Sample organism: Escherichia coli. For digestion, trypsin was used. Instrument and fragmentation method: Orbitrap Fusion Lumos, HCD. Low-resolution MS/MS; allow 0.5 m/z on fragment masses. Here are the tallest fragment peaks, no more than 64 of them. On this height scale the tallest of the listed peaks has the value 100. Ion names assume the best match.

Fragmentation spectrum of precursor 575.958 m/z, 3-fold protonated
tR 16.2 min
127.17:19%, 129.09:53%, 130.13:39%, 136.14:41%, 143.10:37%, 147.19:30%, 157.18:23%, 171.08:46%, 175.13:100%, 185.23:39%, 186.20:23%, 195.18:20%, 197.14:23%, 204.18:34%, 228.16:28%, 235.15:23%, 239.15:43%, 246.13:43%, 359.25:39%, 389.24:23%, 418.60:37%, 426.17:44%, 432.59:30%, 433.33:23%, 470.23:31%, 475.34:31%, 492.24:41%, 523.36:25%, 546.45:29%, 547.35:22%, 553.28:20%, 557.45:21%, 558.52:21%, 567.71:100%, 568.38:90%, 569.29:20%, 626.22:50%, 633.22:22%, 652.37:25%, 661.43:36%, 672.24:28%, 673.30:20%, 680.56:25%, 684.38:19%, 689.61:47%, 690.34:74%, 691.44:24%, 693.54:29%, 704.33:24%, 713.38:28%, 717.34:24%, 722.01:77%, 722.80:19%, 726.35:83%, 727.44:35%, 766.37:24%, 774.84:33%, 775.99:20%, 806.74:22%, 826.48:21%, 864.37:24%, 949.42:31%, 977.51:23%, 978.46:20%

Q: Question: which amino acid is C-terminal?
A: K, lysine.

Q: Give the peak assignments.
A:
y1: 147.19
y2: 204.18
y4: 389.24
y4(2+): 195.18
y6: 633.22
y7: 690.34
y14(2+): 693.54
y15(2+): 722.01
b2: 171.08
b9(2+): 418.60
b15(2+): 726.35
y1-18: 129.09
y7-18: 672.24
b15-18(2+): 717.34
a2: 143.10
y7 M+1: 691.44

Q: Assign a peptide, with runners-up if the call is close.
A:
  IGIGPSSSHTVGPM[+15.9949]NAGK, confident, 99%